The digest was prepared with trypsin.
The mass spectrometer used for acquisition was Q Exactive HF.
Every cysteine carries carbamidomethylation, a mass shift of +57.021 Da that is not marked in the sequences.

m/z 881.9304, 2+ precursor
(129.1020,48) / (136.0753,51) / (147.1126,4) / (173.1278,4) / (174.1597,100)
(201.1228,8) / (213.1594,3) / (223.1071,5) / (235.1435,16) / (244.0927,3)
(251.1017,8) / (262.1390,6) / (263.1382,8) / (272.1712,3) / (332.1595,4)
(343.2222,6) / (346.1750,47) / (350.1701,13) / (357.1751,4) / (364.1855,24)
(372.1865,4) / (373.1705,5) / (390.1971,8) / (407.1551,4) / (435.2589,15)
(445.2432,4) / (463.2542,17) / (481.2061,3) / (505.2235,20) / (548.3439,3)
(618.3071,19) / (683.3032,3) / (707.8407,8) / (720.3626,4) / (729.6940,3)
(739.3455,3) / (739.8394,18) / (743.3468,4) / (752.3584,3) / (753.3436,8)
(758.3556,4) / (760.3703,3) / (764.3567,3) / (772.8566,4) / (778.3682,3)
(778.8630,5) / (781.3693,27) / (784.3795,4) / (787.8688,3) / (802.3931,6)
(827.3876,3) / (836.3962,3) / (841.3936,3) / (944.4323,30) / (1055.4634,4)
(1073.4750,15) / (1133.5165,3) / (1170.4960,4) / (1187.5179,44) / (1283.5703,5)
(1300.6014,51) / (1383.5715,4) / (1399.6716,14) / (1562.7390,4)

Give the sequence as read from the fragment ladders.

The precursor, m/z 881.9304 with charge state 2+, has neutral mass 1761.846 Da.

In the y series, reading runs from the C-terminus and begins at water plus a proton (19.018):
y1 147.1126: +128.0948 = K
y2 262.1390: +115.0264 = D
y3 390.1971: +128.0581 = Q
y4 505.2235: +115.0264 = D
y5 618.3071: +113.0836 = L/I
y6 781.3693: +163.0622 = Y
y7 944.4323: +163.0630 = Y
y8 1073.4750: +129.0427 = E
y9 1187.5179: +114.0429 = N
y10 1300.6014: +113.0835 = L/I
y11 1399.6716: +99.0702 = V
y12 1562.7390: +163.0674 = Y
The last y ion falls 200.11 short of MH+, which corresponds to a gap (could be L/I + S, or T + V, in either order)

b series | from N-terminus | start H+ (1.007):
b2 201.1228: +200.1155 = a gap (could be L/I + S, or T + V, in either order)
b3 364.1855: +163.0627 = Y
b4 463.2542: +99.0687 = V

That gives {200.1155}YVLNEYYLDQDK; these steps do not settle the rest. I and L are not distinguished.

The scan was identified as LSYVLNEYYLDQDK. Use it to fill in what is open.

200.1155: LS, 200.116 by calculation
Total: 1761.846 Da calculated, 1761.846 Da from the precursor.

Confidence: high, 99%
Peak annotations: y1-H2O 129.1020 | imm(Y) 136.0753 | y1 147.1126 | a2 173.1278 | b2 201.1228 | VL internal 213.1594 | SY-CO internal 223.1071 | YV-CO internal 235.1435 | NE internal 244.0927 | SY internal 251.1017 | y2 262.1390 | YV internal 263.1382 | SYV-H2O internal 332.1595 | b3-H2O 346.1750 | SYV internal 350.1701 | LNE internal 357.1751 | b3 364.1855 | y3-H2O 372.1865 | y3-NH3 373.1705 | y3 390.1971 | NEY internal 407.1551 | a4 435.2589 | b4-H2O 445.2432 | b4 463.2542 | y4 505.2235 | y5 618.3071 | y6 781.3693 | b7-NH3 802.3931 | y7 944.4323 | y8-H2O 1055.4634 | y8 1073.4750 | y9-NH3 1170.4960 | y9 1187.5179 | y10-NH3 1283.5703 | y10 1300.6014 | y11 1399.6716 | y12 1562.7390